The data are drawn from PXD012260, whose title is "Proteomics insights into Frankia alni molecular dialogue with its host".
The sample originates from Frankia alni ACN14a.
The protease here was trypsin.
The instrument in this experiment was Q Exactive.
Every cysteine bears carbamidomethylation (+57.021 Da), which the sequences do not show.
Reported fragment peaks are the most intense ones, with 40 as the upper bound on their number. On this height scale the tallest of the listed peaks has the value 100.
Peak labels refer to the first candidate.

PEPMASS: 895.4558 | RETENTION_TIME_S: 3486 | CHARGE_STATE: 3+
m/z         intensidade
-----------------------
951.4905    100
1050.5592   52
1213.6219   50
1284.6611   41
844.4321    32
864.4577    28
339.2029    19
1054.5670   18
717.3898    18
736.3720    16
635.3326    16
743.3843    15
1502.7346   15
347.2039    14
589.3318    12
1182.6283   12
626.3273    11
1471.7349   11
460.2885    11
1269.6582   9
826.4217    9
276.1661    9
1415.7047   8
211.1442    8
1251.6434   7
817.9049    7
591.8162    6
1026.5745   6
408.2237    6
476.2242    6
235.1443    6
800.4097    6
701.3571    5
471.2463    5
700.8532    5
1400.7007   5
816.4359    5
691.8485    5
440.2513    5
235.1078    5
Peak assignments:
276.1661 → y2
347.2039 → y3
460.2885 → y4
589.3318 → y5
717.3898 → y6
864.4577 → y7
951.4905 → y8
1050.5592 → y9
1213.6219 → y10
1284.6611 → y11
1415.7047 → y12
1502.7346 → y13
476.2242 → b4
743.3843 → b7
844.4321 → b8
471.2463 → b9^2
1054.5670 → b10
1182.6283 → b11
591.8162 → b11^2
1269.6582 → b12
635.3326 → b12^2
1400.7007 → b13
700.8532 → b13^2
1471.7349 → b14
736.3720 → b14^2
817.9049 → b15^2
826.4217 → b8-H2O
1251.6434 → b12-H2O
626.3273 → b12-H2O^2
691.8485 → b13-H2O^2
816.4359 → a8
1026.5745 → a10
211.1442 → internal-PL
235.1078 → internal-AY
339.2029 → internal-PLQ
440.2513 → internal-TPLQ
701.3571 → b13^2+i
Putative peptide: GFDRPGITPLQSMAYVSFQELATR, firm
PTMs: none
Calculated monoisotopic mass: 2683.3428 Da
Share of listed intensity explained: 97%
Bonds covered: 17 of 23
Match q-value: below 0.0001
Species: Frankia alni
Observed mass: 2683.346 Da